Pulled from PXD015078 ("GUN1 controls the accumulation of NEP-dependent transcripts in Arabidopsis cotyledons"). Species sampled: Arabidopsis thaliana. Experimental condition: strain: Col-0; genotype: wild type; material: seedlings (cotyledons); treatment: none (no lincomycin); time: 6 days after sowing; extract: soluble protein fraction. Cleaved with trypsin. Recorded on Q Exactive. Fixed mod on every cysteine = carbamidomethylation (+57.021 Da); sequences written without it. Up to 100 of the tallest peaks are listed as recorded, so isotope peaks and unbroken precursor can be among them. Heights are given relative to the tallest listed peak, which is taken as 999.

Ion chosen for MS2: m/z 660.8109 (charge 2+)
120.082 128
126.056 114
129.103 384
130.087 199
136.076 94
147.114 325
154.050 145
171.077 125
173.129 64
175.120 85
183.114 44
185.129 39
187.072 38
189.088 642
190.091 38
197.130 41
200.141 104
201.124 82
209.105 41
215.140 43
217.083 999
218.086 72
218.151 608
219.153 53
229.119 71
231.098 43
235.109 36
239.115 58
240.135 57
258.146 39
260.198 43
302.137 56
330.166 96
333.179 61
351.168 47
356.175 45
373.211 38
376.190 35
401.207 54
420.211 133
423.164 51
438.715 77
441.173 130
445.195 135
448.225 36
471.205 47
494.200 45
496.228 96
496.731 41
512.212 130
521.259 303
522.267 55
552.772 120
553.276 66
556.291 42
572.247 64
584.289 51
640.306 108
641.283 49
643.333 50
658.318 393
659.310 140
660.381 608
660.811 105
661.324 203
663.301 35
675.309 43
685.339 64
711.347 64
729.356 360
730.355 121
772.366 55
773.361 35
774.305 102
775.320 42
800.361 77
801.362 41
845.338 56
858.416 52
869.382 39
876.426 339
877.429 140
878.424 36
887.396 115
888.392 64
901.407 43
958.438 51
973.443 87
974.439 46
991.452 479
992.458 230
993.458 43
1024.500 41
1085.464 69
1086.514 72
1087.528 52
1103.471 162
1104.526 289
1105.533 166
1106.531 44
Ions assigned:
- Imm-F, 120.082
- y1-18, 129.103
- y1-17, 130.087
- y1, 147.114
- int DA, 187.072
- a2, 189.088
- a2 isotope, 190.091
- y2-18, 200.141
- y2-17, 201.124
- int AH, 209.105
- b2, 217.083
- b2 isotope, 218.086
- y2, 218.151
- y2 isotope, 219.153
- int LD, 229.119
- int HT, 239.115
- b3, 330.166
- y3, 333.179
- y7-18(2+), 356.175
- int LDF, 376.190
- y4, 420.211
- y8(2+), 438.715
- int HTSD, 441.173
- b4, 445.195
- y9(2+), 496.228
- y9(2+) isotope, 496.731
- y5, 521.259
- y5 isotope, 522.267
- y10(2+), 552.772
- y10(2+) isotope, 553.276
- y6-18, 640.306
- y6, 658.318
- precursor(2+), 660.811
- b6, 663.301
- y7-18, 711.347
- y7, 729.356
- y7 isotope, 730.355
- a7, 772.366
- b7, 800.361
- b7 isotope, 801.362
- y8-18, 858.416
- y8, 876.426
- y8 isotope, 877.429
- b8, 901.407
- y9-18, 973.443
- y9-18 isotope, 974.439
- y9, 991.452
- y9 isotope, 992.458
- y9 2nd isotope, 993.458
- b10-18, 1085.464
- b10, 1103.471
Leading candidate: SELDFAHTSDAK - near certain, 99%
Modified residues: none | Monoisotopic mass: 1319.5994 Da | Precursor mass error: +6.0 ppm | Intensity explained: 67% | Cleavages seen: 10 of 11 | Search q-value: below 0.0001 | Measured neutral mass: 1319.607 Da | Order taken from the database: S1-E2